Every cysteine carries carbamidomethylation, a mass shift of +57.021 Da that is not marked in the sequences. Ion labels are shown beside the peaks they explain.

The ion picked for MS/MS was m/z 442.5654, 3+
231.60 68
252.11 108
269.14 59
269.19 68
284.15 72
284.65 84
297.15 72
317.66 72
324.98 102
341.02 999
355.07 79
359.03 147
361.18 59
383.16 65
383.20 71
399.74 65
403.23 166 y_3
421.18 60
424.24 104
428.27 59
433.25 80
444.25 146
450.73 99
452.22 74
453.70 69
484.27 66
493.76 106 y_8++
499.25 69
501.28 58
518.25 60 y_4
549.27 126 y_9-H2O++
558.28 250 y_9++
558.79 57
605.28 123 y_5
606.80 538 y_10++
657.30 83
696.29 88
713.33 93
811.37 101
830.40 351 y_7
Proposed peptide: LPERPQSDLDR
How sure: very high
PTMs: none; Bond coverage: 7 of 10; Order not fixed by the main ion series: P5-Q6, L9-R11

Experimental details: Sample: Arabidopsis thaliana. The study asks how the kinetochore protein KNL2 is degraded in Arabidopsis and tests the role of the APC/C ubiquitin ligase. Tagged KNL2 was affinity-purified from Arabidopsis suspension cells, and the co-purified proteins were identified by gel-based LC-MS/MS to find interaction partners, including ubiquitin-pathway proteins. The sample: extract: IgG bead affinity purification, in-gel tryptic digest. The protease used was trypsin. Note that the instrument was maXis.